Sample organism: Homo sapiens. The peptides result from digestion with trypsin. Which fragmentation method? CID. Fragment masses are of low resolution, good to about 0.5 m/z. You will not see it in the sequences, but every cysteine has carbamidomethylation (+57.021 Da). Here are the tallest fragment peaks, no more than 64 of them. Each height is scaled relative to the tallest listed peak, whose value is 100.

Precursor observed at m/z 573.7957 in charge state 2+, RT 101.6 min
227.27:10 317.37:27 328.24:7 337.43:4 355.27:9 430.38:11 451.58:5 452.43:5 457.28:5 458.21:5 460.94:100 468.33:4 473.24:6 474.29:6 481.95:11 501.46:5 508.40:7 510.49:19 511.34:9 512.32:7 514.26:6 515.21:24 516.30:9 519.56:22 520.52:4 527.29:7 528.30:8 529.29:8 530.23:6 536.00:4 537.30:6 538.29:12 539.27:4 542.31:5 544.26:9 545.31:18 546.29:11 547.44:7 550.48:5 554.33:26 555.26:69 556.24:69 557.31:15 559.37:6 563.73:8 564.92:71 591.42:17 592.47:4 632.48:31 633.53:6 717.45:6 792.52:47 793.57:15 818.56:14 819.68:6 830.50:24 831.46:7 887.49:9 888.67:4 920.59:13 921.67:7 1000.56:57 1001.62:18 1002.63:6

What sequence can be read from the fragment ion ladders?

The precursor has m/z 573.7957 and charge 2+, which gives a neutral mass of 1145.577 Da.

y ions read from the C-terminal end; the starting point is water plus a proton (19.018):
y? 317.37: +298.35 = a gap, not read here
y? 430.38: +113.01 = L/I
y? 545.31: +114.93 = D
y? 632.48: +87.17 = S
y? 792.52: +160.04 = C(+57.02)
y? 920.59: +128.07 = K/Q
Mass difference, last y ion to MH+: 225.99 = a gap that may be E + P, or L/I + L/I (this step gives no order)

b series, read from the N-terminus, beginning at a proton (1.007):
b2 227.27: +226.26 = a gap that may be E + P, or L/I + L/I (this step gives no order)
b3 355.27: +128.00 = K/Q
b4 515.21: +159.94 = C(+57.02)
b6 717.45: +202.24 = a gap that may be A + M, or D + S, or T + T (this step gives no order)
b7 830.50: +113.05 = L/I
b8 887.49: +56.99 = G
b9 1000.56: +113.07 = L/I
Remaining mass between the last b ion and MH+ - H2O: 128.01 = K/Q

What the steps support is <gap 226.26>(K/Q)CSDLGL(K/Q); they leave the rest open. Read L as L or I.

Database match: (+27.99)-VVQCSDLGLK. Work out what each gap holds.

226.26 = (+27.99)-VV (calculated 226.132)
Calculated mass 1145.575 Da; observed 1145.577 Da.

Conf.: very likely
Assignments: y_8^2+ = 460.94; p-H2O^2+ = 564.92; b_9 = 1000.56; y_7 = 792.52; y_6 = 632.48; y_3 = 317.37; b_4 = 515.21; b_7 = 830.50; y_9^2+ = 510.49; y_5 = 545.31; y_7 isotope = 793.57; y_8 = 920.59; y_4 = 430.38; b_2 = 227.27; b_8 = 887.49; b_4 isotope = 516.30; b_3 = 355.27; b_7 isotope = 831.46; y_8 isotope = 921.67; y_6 isotope = 633.53; b_6 = 717.45; b_8 isotope = 888.67; b_3-H2O = 337.43